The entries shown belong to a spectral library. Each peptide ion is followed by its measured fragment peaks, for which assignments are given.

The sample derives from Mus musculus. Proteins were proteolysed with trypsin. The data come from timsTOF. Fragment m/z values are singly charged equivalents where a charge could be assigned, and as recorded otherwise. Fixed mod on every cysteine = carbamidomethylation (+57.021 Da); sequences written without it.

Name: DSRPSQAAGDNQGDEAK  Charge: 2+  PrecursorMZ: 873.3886
129.10, 46.7 [y(1)-18]
130.09, 32.3 [y(1)-17]
147.11, 58.5 [y(1)]
175.12, 7.2
200.14, 5.8 [y(2)-18]
218.15, 68.1 [y(2)]
272.34, 4.2
322.65, 3.8
329.18, 47.3 [y(3)-18]
347.19, 48.2 [y(3)]
359.17, 43.5 [b(3)]
416.29, 4.1
462.22, 7.9 [y(4)]
519.24, 13.6 [y(5)]
593.07, 4.5
602.03, 3.9
614.27, 5.0 [b(12)^2+]
671.31, 10.8 [b(6)]
742.34, 22.3 [b(7)]
743.36, 6.5
761.34, 51.9 [y(7)]
813.38, 23.5 [b(8)]
815.88, 77.0 [y(16)^2+]
820.88, 5.1
870.41, 10.7 [b(9)]
933.37, 5.7
985.43, 73.9 [b(10)]
1005.43, 7.1
1101.47, 5.0
1135.15, 4.8
1171.55, 4.5
1227.54, 12.4 [b(12)]
1284.56, 6.0 [b(13)]
1285.53, 4.9
1382.57, 5.2 [b(14)-17]
1387.60, 12.2 [y(14)]
1399.59, 39.7 [b(14)]
1400.57, 22.9
1528.61, 69.4 [b(15)]
1599.64, 10.0 [b(16)]
1600.67, 6.1
1727.75, 100.0
Confidence: confident, 99%

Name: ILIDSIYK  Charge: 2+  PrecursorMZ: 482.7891
69.07, 1.4
70.07, 10.8
72.08, 15.4
74.06, 3.1
84.05, 4.4
84.08, 9.6 [imm. K-17]
86.10, 100.0 [imm. L/I]
87.06, 1.7
101.07, 3.1
102.06, 3.1
110.07, 5.9
118.09, 1.7
120.08, 18.5
129.10, 14.1 [y(1)-18]
130.07, 1.7
130.09, 2.8 [y(1)-17]
132.10, 2.5
136.08, 8.7 [imm. Y]
143.12, 2.5
147.11, 4.8 [y(1)]
152.06, 1.0
157.13, 1.7
159.09, 2.2
166.09, 1.3
173.13, 2.4 [internal SI-28]
175.12, 1.6
177.10, 2.3
183.11, 1.5 [internal SI-18]
185.17, 1.4
187.14, 1.2
188.07, 1.5
197.13, 1.2
199.18, 31.8 [a(2)]
200.14, 1.3
201.12, 5.1 [internal SI]
205.10, 1.4
215.14, 1.6
227.18, 5.8 [b(2)]
229.12, 2.2 [internal ID]
249.12, 2.4
277.12, 1.3
292.17, 1.4 [y(2)-18]
298.14, 2.7 [internal IDS-18]
310.18, 7.5 [y(2)]
316.15, 4.1 [internal IDS]
411.23, 1.2
510.30, 3.8 [y(4)]
625.32, 3.8 [y(5)]
737.42, 1.6
738.40, 14.3 [y(6)]
851.48, 1.4 [y(7)]
Confidence: confident, 98%